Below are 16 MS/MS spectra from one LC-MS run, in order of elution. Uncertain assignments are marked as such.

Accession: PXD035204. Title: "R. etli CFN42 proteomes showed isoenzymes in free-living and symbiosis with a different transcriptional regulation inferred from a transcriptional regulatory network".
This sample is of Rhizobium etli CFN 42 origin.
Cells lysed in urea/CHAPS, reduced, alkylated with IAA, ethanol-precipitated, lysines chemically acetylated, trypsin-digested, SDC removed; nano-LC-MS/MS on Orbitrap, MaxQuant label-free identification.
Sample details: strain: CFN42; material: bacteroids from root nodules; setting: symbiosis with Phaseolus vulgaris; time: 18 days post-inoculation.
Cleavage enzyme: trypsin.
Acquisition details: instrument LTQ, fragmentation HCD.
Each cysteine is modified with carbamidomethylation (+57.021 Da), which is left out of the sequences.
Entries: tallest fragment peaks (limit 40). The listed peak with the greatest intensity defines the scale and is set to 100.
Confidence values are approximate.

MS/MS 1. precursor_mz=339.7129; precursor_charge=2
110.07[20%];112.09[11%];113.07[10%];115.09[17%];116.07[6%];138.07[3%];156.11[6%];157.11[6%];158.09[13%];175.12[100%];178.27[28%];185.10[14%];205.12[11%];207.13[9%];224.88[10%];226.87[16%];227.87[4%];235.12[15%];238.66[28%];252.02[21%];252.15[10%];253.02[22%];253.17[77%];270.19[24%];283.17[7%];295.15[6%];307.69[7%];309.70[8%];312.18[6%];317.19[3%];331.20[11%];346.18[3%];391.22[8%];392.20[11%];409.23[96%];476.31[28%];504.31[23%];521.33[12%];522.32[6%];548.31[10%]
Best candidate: unidentified

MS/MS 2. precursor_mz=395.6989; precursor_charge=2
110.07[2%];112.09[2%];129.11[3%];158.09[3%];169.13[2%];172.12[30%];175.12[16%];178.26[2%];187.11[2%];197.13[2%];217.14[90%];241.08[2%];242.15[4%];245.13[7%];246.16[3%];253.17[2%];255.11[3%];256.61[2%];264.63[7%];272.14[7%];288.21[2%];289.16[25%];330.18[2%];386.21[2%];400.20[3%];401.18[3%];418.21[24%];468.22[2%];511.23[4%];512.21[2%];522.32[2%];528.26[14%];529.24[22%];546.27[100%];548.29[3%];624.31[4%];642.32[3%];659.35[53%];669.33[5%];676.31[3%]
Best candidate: unidentified

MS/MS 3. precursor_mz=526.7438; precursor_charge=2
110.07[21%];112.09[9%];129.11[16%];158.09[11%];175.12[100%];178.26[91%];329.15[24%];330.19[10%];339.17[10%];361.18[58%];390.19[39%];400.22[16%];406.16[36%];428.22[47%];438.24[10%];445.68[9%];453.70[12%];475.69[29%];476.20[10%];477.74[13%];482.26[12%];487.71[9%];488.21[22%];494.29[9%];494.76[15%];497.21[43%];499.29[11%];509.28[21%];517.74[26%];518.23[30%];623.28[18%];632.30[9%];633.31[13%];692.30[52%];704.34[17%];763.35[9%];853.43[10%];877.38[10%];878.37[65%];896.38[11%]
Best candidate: ASDRFDADR
Probability: 95%
Alternative assignments: none
Calculated monoisotopic mass: 1051.4683 Da
Precursor mass error: +4.5 ppm
Intensity explained: 44%
Species: Rhizobium etli
Peak assignments:
- imm. R-NH3, 112.09
- y(1)-NH3, 158.09
- y(1), 175.12
- y(3), 361.18
- y(6)++, 390.19
- precursor-H2O++, 517.74
- precursor-NH3++, 518.23
- y(5), 623.28
- b(6), 692.30
- b(7), 763.35
- y(7)-NH3, 877.38
- b(8), 878.37

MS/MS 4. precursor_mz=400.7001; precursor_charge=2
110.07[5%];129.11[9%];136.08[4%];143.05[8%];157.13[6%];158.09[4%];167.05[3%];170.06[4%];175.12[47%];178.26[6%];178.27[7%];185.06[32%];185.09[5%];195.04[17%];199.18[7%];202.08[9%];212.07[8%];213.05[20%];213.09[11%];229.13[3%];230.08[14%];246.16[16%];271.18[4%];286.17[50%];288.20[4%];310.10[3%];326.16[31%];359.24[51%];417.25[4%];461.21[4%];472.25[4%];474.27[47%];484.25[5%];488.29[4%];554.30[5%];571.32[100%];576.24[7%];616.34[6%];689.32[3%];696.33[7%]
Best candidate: DNPDLAR
Probability: 95%
Alternative assignments: none
Calculated monoisotopic mass: 799.3824 Da
Precursor mass error: +4.0 ppm
Intensity explained: 68%
Species: Rhizobium etli
Peak assignments:
- y(1)-NH3, 158.09
- y(1), 175.12
- int. PD-CO, 185.09
- a(2), 202.08
- b(2)-H2O, 212.07
- b(2)-NH3, 213.05
- int. PD, 213.09
- y(2)-NH3, 229.13
- b(2), 230.08
- y(2), 246.16
- y(5)++, 286.17
- b(3)-NH3, 310.10
- y(3), 359.24
- y(4), 474.27
- y(5)-NH3, 554.30
- y(5), 571.32

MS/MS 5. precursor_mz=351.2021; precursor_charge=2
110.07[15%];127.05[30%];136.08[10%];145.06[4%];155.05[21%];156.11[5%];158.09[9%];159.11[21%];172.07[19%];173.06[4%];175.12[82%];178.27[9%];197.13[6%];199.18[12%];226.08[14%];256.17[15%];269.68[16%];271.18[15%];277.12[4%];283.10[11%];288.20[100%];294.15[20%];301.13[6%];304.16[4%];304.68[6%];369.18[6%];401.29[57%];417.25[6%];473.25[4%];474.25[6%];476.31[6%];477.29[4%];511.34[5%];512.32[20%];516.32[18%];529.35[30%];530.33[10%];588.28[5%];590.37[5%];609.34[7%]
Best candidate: not identified

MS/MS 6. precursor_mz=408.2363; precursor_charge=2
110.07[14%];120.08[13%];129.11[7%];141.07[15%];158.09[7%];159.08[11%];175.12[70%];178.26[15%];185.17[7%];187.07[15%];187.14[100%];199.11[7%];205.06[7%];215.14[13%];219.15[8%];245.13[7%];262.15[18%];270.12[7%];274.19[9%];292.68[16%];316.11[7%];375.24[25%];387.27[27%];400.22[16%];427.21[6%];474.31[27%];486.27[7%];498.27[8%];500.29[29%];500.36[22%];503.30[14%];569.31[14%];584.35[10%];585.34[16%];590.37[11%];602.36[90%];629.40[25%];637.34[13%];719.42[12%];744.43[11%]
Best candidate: ADEILVR
Probability: 95%
Alternative assignments: none
Calculated monoisotopic mass: 814.4549 Da
Precursor mass error: +3.9 ppm
Intensity explained: 27%
Species: Rhizobium etli
Peak assignments:
- y(1)-NH3, 158.09
- a(2), 159.08
- y(1), 175.12
- b(2), 187.07
- y(2), 274.19
- b(3), 316.11
- y(3), 387.27
- y(4), 500.36
- y(5), 629.40
- y(6), 744.43

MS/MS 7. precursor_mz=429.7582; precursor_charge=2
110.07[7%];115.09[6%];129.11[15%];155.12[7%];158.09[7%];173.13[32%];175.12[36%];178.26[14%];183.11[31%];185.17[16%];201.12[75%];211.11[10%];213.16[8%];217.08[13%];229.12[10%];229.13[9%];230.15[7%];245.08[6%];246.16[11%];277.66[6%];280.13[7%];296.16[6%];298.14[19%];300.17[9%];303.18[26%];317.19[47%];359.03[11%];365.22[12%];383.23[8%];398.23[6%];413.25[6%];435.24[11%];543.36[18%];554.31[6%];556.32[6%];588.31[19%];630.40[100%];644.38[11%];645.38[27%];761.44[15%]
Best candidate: EVSIIAAR
Probability: 90%
Alternative assignments: none
Calculated monoisotopic mass: 857.4971 Da
Precursor mass error: +5.6 ppm
Intensity explained: 51%
Species: Rhizobium etli
Peak assignments:
- y(1)-NH3, 158.09
- y(1), 175.12
- a(2), 201.12
- b(2)-H2O, 211.11
- b(2), 229.12
- y(2)-NH3, 229.13
- y(2), 246.16
- b(3)-H2O, 298.14
- y(3)-NH3, 300.17
- y(3), 317.19
- y(4)-NH3, 413.25
- y(5), 543.36
- y(6), 630.40

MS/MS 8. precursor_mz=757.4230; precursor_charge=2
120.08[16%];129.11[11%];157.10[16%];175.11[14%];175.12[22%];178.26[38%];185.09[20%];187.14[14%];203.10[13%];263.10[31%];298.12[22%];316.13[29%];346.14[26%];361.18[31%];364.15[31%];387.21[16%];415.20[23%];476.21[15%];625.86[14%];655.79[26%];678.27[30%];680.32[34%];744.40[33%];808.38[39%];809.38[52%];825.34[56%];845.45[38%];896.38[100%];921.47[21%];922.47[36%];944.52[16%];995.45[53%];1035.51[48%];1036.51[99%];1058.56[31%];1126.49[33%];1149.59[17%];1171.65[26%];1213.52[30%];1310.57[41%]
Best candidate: AATVLNVTPSAVSQR
Probability: 90%
Alternative assignments: none
Calculated monoisotopic mass: 1512.8260 Da
Precursor mass error: +3.6 ppm
Intensity explained: 13%
Species: Rhizobium etli
Peak assignments:
- y(1), 175.12
- y(7), 744.40
- y(8), 845.45
- y(9), 944.52
- y(10), 1058.56
- y(11), 1171.65

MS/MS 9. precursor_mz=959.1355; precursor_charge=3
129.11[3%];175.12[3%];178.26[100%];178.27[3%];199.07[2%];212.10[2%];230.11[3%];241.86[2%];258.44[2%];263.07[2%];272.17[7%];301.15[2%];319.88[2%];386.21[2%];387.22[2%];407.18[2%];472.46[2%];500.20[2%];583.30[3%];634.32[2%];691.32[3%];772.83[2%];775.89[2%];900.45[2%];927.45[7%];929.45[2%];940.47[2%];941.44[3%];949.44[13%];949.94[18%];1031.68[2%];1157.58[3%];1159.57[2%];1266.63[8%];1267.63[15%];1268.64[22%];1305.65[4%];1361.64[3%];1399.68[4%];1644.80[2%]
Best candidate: unknown

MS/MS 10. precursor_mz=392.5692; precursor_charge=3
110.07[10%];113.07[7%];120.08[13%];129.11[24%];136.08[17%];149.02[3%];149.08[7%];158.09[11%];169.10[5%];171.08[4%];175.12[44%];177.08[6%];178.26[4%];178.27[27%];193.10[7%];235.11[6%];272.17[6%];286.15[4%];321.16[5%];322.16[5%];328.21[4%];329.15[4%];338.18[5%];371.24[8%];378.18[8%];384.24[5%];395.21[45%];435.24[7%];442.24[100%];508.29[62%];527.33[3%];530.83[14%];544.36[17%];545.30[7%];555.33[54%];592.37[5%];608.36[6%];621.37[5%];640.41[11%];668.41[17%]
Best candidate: RLGDIIIGYR
Probability: 98%
Alternative assignments: none
Calculated monoisotopic mass: 1174.6822 Da
Precursor mass error: +3.0 ppm
Intensity explained: 65%
Species: Rhizobium etli
Peak assignments:
- imm. Y, 136.08
- y(1)-NH3, 158.09
- y(1), 175.12
- y(2)-NH3, 321.16
- y(2), 338.18
- y(3)-NH3, 378.18
- y(3), 395.21
- b(4), 442.24
- y(4), 508.29
- a(5), 527.33
- b(5), 555.33
- y(5), 621.37
- a(6), 640.41
- b(6), 668.41

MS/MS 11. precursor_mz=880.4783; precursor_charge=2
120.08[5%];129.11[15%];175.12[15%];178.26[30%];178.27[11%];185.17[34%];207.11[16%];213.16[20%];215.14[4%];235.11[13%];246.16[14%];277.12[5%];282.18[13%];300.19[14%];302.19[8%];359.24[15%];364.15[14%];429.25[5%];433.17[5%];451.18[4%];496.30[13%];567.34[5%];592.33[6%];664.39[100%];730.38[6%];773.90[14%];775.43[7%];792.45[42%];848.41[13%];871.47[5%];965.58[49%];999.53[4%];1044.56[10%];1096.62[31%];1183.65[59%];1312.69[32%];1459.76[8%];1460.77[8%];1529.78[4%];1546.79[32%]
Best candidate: no reliable match

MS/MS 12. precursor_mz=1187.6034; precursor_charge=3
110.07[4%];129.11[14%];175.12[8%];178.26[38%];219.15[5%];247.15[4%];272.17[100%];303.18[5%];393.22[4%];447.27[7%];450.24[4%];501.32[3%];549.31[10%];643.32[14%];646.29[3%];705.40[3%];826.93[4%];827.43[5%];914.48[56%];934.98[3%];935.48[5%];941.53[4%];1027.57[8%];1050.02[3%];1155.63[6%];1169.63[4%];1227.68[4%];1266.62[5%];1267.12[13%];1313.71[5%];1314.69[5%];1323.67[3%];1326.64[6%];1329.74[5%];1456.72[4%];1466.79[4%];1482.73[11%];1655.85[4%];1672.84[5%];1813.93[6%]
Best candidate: unidentified

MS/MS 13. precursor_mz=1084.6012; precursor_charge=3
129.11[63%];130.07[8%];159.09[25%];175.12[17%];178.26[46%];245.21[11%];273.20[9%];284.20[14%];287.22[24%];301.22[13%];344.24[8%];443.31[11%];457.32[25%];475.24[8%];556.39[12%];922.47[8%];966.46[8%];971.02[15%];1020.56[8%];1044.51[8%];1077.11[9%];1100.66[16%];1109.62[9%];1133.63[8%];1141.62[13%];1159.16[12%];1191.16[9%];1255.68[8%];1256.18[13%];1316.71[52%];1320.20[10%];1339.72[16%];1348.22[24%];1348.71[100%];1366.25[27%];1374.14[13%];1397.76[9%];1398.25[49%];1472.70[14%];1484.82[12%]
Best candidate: unknown

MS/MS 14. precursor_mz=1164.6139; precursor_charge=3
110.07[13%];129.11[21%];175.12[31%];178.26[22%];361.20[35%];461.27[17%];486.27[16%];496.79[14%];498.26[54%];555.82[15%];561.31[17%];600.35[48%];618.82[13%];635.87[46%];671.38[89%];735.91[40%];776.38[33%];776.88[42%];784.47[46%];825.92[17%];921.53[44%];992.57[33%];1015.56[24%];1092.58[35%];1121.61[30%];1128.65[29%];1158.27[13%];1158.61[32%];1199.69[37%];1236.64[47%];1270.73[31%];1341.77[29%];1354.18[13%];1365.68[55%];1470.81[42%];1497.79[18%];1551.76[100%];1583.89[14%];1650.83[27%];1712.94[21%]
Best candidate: no peptide assigned

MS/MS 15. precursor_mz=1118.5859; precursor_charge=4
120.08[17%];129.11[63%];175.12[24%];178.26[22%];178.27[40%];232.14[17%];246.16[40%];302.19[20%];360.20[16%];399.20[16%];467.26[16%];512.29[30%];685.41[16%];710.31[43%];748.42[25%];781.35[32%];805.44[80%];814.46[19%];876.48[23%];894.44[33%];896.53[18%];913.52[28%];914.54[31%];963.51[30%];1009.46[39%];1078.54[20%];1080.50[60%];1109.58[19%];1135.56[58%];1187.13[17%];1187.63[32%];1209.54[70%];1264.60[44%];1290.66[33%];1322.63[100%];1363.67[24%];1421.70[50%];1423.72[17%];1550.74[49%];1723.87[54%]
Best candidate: unassigned

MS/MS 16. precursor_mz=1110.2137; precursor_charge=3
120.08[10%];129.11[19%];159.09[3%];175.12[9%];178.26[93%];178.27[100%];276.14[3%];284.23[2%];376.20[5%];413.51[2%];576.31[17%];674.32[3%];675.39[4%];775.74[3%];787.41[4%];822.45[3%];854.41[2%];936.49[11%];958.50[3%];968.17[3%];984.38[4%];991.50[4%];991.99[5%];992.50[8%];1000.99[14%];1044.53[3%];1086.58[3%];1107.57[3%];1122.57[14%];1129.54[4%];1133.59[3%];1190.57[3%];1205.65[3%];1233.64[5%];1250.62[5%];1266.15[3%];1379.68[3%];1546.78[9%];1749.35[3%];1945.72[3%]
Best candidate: unassigned